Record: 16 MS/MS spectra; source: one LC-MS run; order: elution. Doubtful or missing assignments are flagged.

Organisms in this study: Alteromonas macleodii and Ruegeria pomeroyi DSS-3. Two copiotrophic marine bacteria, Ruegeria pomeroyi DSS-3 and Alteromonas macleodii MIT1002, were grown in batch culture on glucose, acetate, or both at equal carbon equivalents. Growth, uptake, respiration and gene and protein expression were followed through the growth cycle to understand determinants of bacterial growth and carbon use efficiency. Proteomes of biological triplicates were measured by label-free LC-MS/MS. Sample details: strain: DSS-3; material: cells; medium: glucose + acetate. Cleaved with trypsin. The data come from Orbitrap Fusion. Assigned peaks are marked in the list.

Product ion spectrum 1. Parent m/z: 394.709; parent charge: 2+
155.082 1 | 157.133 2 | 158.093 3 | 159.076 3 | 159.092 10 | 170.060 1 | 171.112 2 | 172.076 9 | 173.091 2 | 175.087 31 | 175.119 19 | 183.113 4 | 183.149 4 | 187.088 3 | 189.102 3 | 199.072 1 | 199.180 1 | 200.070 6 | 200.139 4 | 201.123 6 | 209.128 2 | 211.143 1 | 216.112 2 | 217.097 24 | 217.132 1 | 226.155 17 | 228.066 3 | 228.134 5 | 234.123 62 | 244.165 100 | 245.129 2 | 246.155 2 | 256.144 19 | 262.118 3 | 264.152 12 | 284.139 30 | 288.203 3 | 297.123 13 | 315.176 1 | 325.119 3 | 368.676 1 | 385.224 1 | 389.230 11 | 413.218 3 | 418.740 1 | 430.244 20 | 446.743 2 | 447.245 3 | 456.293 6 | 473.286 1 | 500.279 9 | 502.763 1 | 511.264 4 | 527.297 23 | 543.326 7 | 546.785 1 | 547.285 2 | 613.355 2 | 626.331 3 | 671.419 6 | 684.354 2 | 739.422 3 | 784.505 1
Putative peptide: not identified

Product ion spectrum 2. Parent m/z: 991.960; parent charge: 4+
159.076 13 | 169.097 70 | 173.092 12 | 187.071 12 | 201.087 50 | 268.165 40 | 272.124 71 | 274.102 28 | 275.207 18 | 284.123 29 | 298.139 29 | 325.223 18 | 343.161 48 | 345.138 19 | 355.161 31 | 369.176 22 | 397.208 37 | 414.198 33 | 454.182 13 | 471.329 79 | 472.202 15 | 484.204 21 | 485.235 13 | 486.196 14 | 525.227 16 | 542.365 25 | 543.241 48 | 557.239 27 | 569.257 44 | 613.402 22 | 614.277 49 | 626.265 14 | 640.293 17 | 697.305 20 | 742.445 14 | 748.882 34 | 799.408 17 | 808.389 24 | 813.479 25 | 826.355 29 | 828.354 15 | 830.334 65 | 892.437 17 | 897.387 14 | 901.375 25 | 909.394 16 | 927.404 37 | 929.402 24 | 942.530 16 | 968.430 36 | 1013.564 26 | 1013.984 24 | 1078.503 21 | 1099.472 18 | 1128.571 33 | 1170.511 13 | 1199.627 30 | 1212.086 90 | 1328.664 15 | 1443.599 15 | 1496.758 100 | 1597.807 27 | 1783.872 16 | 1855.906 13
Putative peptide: no confident match

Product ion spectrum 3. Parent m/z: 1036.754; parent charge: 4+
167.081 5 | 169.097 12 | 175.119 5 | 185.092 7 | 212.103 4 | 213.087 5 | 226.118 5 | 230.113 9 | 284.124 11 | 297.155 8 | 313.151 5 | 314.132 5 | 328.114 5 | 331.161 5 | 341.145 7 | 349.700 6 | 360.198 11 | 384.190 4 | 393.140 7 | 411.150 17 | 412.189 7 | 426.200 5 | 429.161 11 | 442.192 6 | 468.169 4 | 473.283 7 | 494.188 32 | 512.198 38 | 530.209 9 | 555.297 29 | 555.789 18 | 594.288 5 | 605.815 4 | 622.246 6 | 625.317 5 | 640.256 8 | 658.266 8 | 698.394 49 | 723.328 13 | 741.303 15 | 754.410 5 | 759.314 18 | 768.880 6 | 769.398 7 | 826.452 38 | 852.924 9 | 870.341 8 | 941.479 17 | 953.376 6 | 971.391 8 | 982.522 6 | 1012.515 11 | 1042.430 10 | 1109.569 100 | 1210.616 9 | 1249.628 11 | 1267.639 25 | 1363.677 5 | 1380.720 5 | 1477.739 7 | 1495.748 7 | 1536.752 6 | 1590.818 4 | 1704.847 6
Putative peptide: unidentified

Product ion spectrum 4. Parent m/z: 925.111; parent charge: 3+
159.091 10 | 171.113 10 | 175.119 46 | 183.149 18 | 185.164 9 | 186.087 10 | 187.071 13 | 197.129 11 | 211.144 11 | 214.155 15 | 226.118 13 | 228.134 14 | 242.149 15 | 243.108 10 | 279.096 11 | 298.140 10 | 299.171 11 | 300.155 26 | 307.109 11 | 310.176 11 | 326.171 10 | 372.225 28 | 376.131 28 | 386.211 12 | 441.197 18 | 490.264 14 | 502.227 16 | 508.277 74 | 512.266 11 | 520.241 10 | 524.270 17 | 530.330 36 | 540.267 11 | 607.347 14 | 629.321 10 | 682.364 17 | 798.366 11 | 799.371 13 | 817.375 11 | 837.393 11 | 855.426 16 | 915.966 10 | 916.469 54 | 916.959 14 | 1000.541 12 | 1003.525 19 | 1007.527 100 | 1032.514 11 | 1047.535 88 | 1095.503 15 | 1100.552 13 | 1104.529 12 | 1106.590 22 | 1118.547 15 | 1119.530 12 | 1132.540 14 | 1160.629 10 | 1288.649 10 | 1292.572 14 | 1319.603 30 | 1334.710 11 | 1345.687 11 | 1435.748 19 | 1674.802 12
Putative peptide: unassigned
A peptide near this m/z would explain some peaks: EGLITDLVPLDAVHAER (2+), giving 175.119: y(1), 187.071: b(2), 300.155: b(3), 682.364: y(6), 1007.527: y(9), 1106.590: y(10), 1334.710: y(12), 1435.748: y(13)

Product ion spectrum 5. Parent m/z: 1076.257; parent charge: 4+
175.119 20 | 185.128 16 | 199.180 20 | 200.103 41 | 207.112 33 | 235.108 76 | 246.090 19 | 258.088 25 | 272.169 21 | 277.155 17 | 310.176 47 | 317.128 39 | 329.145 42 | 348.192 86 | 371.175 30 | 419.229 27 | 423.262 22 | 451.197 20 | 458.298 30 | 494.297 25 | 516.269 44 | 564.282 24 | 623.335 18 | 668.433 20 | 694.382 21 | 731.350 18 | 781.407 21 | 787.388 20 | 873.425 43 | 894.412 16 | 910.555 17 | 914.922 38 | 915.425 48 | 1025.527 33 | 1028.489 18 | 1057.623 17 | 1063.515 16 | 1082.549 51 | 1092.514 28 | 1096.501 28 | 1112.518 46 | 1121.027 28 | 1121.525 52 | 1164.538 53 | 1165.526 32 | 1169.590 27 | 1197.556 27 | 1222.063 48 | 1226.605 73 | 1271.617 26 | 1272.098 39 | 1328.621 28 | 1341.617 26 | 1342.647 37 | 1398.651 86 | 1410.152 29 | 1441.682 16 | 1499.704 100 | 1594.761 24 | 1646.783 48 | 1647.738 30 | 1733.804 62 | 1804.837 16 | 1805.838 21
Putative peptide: none found
A peptide near this m/z would explain some peaks: AYLASFTGDGSGPFSAEALYK (2+), giving 235.108: b(2), 310.176: y(2), 348.192: b(3), 419.229: b(4), 423.262: y(3), 494.297: y(4), 781.407: y(7), 1025.527: y(9), 1082.549: y(10), 1169.590: y(11), 1226.605: y(12), 1398.651: y(14), 1499.704: y(15), 1733.804: y(17), 1804.837: y(18)

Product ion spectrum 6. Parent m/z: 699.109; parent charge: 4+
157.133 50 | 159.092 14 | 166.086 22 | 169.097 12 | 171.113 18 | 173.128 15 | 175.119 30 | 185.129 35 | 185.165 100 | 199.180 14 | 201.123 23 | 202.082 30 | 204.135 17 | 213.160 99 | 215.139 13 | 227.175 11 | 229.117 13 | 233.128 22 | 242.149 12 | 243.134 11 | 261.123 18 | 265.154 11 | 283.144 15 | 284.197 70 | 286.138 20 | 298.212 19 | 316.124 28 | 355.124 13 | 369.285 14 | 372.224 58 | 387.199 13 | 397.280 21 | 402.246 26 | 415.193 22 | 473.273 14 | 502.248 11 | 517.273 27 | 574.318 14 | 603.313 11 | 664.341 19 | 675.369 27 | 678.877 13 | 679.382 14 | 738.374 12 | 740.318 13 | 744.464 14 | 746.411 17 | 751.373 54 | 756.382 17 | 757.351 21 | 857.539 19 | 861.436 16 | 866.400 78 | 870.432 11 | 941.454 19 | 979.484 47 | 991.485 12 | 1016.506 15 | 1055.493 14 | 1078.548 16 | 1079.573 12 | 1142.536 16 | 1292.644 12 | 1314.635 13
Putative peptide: no reliable match

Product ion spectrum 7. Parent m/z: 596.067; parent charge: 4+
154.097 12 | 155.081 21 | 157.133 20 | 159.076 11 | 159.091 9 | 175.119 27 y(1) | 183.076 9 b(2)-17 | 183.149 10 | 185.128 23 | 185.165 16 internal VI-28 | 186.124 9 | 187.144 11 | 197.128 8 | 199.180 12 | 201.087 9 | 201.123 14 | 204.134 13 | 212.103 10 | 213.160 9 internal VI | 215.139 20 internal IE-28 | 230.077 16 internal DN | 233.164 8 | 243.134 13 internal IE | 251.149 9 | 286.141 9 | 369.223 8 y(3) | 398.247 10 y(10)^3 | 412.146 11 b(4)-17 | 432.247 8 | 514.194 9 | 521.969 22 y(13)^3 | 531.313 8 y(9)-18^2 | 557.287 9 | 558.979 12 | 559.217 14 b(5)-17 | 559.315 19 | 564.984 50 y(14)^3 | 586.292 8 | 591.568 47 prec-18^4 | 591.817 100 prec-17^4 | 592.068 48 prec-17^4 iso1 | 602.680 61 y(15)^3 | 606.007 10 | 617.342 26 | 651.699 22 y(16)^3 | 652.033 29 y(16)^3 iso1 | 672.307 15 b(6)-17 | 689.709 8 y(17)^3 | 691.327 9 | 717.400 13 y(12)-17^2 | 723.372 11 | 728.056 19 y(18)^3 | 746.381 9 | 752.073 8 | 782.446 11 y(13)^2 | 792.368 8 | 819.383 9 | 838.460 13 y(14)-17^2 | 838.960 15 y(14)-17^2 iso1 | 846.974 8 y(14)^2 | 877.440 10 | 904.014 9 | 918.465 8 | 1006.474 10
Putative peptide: QADNFIELEELREVIGRPPR
Confidence in the match: very likely
Theoretical neutral mass: 2380.2499 Da | Share of listed intensity explained: 61% | Protein match: NYN domain-containing protein (SPO3206, Q5LNJ8) | Protein's organism: Ruegeria pomeroyi

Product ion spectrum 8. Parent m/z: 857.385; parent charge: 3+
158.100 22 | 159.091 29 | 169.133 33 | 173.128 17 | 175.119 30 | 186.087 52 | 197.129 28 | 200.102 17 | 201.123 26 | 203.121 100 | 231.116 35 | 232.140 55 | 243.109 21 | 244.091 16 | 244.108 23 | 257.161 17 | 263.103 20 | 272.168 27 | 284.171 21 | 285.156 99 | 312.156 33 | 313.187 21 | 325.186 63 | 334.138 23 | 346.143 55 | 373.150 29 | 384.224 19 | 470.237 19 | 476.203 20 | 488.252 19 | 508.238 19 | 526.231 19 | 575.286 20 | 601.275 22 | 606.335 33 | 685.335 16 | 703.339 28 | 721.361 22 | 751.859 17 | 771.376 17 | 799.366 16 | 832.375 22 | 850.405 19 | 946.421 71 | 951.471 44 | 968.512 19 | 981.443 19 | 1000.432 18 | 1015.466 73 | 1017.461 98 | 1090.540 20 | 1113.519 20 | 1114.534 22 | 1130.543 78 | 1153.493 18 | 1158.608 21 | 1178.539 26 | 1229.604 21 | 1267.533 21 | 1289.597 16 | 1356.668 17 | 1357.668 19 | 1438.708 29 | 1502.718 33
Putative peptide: none found
A peptide near this m/z would explain some peaks: MVDFAGWEMPVQYPMGIM[+15.9949]GEHK (3+), giving 231.116: b(2), 284.171: y(2), 346.143: b(3), 470.237: y(4), 1015.466: y(9), 1178.539: y(10), 1502.718: y(13)

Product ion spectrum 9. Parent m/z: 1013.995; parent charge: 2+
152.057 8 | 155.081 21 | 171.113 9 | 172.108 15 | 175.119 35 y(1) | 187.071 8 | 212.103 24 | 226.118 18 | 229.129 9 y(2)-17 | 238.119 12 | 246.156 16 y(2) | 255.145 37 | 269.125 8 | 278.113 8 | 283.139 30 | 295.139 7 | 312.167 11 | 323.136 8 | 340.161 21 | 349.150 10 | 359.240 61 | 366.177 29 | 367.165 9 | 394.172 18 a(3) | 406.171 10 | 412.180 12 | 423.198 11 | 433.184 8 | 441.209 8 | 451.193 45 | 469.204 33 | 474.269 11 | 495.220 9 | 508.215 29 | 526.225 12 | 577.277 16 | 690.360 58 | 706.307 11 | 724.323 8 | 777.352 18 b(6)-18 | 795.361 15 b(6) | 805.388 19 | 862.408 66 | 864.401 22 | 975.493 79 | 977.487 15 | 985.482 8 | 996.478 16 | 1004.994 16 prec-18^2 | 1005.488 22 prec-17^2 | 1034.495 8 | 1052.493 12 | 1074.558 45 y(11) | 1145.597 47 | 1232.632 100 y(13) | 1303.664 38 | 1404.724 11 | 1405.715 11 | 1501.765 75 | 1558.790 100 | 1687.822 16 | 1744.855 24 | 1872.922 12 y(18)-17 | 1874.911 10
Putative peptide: HHM[+15.9949]IM[+15.9949]IGTPGSGKSMLAAR
Confidence in the match: long shot

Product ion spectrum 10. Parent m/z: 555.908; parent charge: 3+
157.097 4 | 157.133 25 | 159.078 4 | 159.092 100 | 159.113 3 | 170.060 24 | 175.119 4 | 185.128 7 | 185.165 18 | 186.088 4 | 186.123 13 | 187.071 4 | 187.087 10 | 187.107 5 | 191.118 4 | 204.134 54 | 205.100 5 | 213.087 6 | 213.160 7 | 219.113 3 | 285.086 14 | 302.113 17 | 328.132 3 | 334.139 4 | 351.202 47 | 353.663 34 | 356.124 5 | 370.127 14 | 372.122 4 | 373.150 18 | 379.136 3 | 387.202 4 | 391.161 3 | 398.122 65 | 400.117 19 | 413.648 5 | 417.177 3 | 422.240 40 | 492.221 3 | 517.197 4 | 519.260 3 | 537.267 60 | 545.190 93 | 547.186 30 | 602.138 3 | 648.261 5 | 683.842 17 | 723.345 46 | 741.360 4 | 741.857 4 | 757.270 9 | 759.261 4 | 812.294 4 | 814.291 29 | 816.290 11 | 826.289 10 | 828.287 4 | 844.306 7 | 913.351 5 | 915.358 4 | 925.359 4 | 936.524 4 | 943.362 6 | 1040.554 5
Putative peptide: unknown

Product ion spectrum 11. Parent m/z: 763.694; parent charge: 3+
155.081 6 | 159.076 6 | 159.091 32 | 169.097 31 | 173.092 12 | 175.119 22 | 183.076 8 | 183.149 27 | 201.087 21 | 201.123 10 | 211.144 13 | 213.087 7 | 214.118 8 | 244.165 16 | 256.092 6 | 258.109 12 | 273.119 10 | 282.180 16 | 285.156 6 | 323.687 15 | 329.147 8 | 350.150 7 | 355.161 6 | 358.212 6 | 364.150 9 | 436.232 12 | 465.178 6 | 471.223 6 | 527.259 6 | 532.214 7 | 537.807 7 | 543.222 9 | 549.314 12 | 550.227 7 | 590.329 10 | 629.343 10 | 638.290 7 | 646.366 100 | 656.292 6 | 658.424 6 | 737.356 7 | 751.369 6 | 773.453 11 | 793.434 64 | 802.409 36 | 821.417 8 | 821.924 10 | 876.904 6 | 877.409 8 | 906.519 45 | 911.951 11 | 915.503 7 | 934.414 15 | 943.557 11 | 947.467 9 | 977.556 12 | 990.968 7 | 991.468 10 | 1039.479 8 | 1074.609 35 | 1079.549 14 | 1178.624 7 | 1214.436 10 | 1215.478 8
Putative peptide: no reliable match
A peptide near this m/z would explain some peaks: EAYWDGGYTGNPALFPLFNR (3+), giving 175.119: y(1), 201.087: b(2), 364.150: b(3), 436.232: y(3), 549.314: y(4), 550.227: b(4), 646.366: y(5), 793.434: y(6), 906.519: y(7), 977.556: y(8), 1074.609: y(9)

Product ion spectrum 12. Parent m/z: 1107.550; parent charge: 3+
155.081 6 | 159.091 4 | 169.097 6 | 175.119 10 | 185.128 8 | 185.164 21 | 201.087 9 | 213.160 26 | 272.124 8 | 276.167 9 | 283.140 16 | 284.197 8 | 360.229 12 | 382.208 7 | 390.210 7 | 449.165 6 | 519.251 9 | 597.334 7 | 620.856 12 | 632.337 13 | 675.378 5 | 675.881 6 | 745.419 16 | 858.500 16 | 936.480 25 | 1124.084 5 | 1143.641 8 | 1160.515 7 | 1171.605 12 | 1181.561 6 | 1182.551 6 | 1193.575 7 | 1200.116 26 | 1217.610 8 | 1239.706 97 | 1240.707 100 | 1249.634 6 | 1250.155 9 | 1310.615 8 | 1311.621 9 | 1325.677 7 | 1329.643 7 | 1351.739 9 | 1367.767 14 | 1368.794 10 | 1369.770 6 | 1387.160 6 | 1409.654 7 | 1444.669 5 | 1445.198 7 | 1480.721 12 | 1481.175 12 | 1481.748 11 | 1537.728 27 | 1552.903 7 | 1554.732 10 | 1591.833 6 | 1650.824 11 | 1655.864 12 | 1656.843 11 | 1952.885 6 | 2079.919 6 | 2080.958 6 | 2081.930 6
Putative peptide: not identified

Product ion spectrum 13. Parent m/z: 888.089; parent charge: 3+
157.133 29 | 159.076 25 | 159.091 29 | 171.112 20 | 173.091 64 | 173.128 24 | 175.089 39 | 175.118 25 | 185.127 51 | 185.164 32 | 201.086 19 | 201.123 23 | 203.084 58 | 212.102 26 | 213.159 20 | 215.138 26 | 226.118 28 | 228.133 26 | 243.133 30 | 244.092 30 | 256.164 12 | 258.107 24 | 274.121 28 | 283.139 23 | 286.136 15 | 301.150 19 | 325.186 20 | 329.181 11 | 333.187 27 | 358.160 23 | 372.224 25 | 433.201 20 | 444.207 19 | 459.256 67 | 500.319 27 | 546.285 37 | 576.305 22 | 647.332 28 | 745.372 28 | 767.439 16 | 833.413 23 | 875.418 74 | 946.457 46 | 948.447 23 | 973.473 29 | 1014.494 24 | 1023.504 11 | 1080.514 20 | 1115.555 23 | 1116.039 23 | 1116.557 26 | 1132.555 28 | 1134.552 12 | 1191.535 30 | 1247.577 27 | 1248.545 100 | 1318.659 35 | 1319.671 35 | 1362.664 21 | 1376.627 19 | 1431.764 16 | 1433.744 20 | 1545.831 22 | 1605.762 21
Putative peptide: no reliable match

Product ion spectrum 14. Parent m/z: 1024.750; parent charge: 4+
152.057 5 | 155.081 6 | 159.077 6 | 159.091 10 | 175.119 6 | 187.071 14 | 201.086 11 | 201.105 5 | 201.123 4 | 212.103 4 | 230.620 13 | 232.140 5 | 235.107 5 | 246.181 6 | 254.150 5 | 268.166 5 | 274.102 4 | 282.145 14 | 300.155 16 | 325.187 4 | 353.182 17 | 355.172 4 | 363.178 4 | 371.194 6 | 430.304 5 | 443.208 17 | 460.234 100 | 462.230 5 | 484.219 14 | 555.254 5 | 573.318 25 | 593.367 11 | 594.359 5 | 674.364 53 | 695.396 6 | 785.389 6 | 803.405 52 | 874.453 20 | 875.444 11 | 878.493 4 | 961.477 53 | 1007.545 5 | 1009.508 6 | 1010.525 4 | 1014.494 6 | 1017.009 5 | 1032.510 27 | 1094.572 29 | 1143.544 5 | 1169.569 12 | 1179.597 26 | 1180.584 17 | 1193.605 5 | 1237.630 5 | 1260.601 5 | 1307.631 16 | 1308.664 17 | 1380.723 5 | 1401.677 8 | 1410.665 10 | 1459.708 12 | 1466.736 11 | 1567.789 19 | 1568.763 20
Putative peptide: not identified

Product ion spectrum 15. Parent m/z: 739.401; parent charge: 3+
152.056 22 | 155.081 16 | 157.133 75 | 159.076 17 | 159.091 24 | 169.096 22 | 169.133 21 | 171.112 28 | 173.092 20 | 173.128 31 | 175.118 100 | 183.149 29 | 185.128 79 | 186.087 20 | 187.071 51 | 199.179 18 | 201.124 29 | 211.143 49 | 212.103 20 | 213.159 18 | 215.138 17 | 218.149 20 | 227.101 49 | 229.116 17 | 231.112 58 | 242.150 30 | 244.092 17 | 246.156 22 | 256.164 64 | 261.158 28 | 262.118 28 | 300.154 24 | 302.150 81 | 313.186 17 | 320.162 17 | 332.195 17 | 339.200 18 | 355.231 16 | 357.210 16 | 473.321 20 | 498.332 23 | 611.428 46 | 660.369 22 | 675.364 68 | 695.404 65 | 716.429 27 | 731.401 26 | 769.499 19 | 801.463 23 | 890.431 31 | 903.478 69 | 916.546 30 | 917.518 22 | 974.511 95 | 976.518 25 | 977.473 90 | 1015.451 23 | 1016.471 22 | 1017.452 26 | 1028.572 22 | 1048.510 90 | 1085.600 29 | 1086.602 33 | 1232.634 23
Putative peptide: unidentified

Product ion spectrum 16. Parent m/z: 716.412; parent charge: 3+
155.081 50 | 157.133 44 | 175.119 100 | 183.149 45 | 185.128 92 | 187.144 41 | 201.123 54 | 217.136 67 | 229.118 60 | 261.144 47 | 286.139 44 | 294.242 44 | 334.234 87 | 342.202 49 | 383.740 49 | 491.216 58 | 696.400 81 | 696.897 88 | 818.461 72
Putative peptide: no confident match